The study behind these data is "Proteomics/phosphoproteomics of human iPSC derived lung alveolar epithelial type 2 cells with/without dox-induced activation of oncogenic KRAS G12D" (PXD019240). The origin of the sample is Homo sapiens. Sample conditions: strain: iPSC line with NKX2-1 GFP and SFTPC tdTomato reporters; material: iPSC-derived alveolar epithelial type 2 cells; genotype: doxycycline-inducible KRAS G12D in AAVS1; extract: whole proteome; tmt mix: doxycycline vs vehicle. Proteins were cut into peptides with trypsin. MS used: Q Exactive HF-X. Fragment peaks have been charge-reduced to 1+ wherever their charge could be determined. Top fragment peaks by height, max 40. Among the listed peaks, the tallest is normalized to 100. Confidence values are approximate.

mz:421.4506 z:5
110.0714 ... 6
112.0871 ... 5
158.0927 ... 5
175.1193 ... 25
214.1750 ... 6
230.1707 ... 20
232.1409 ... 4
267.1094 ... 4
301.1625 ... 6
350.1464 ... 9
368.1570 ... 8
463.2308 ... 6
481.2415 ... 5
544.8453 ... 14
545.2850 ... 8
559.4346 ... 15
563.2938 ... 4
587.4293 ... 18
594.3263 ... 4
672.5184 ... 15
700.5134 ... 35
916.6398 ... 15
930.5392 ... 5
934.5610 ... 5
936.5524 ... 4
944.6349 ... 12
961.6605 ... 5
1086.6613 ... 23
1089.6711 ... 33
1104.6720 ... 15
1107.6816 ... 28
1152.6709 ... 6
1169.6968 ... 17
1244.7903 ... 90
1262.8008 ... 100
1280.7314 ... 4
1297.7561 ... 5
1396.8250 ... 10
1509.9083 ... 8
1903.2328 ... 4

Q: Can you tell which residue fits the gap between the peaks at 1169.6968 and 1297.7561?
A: Difference 128.0593, in line with glutamine (Q) (residue mass 128.0586).

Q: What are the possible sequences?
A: [Acetyl]-SHTILLVQPTK[TMT6plex]RPEGR (confident)

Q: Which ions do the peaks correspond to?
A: 175.1193: y1 | 232.1409: y2 | 1169.6968: y8 | 1297.7561: y9 | 1396.8250: y10 | 1509.9083: y11 | 267.1094: b2 | 368.1570: b3 | 481.2415: b4 | 594.3263: b5 | 936.5524: b14++ | 158.0927: y1-NH3 | 1152.6709: y8-NH3 | 1280.7314: y9-NH3 | 350.1464: b3-H2O | 463.2308: b4-H2O | 110.0714: imm. H | 112.0871: imm. R-NH3 | 230.1707: tag ion

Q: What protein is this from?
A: Enhancer of rudimentary homolog (ERH, P84090), residues 2 to 17.